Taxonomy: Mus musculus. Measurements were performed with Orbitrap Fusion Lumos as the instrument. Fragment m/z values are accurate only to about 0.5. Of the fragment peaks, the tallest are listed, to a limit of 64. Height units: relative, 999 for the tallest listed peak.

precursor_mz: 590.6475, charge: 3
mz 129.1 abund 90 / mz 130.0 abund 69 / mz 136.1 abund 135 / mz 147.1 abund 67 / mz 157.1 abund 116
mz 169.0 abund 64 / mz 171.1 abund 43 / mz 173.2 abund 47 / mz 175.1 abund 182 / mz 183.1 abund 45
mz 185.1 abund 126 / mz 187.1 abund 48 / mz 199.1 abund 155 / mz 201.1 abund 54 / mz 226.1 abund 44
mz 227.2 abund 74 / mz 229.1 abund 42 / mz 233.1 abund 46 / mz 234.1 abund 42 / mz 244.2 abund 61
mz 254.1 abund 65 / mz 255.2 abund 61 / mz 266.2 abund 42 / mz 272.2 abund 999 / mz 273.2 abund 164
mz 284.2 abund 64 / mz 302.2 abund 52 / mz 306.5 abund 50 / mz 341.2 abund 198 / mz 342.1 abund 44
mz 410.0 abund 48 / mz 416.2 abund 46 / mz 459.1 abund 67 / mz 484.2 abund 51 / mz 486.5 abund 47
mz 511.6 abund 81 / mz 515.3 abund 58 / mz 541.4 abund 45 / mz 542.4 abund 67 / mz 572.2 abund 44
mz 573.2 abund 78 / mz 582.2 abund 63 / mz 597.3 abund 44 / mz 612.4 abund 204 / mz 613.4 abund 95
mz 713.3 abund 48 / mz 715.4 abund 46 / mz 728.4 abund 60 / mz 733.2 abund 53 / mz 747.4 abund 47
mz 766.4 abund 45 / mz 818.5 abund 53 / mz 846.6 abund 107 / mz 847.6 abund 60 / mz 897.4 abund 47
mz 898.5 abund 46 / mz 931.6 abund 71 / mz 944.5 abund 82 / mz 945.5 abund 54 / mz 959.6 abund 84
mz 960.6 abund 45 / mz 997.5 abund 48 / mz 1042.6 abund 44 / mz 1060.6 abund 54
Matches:
#1 LLS[+79.9663]PRPSLLTPAGDPR | toss-up
#2 LLSPRPS[+79.9663]LLTPAGDPR | toss-up
From protein: Nuclear receptor corepressor 2 (Ncor2, Q9WU42)
Location: 936-951
Measured neutral mass: 1768.921 Da
What each peak is under the best match:
175.1 → y1
272.2 → y2
515.3 → y5
612.4 → y6
713.3 → y7
227.2 → b2
416.2 → b7++
944.5 → b8
157.1 → y1-H2O
254.1 → y2-H2O
959.6 → b9-H3PO4
1060.6 → b10-H3PO4
199.1 → a2
613.4 → y6 13C
945.5 → b8 13C
960.6 → b9-H3PO4 13C